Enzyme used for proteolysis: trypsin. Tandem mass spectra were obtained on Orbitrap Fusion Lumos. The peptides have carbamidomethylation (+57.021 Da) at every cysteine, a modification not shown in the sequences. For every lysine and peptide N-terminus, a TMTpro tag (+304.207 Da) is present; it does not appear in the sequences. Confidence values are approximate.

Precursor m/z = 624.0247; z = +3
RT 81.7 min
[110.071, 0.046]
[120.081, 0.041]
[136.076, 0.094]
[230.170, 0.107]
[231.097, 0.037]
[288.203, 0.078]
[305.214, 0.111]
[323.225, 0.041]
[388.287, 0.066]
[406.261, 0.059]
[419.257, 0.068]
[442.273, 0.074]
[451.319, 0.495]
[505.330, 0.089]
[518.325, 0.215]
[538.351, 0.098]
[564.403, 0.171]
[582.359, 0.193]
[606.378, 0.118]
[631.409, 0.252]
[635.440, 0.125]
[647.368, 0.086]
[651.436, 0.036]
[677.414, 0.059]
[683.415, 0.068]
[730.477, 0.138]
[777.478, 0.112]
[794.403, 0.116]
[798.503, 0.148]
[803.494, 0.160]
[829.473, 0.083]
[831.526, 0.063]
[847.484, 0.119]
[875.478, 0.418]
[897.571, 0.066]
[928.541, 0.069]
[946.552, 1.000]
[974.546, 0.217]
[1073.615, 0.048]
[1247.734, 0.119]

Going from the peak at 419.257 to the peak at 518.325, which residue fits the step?
Observed 99.068, residue mass 99.068, matched to valine (V).

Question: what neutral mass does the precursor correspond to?
1869.052 Da, found by subtracting 1.00728 from the m/z and multiplying the difference by 3.

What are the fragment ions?
m/z 305.21: tag ion
m/z 419.26: b1
m/z 451.32: y1
m/z 518.33: b2
m/z 582.36: y2
m/z 631.41: b3
m/z 730.48: b4
m/z 831.53: b5

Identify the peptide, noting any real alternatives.
NVLVTEDNVMK (high)

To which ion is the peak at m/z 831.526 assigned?
The peak at m/z 831.526 is b5: the first 5 residues (NVLVT), charge 1+.

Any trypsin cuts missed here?
No missed cleavages.

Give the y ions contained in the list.
y1 and y2.

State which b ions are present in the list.
b1, b2, b3, b4 and b5.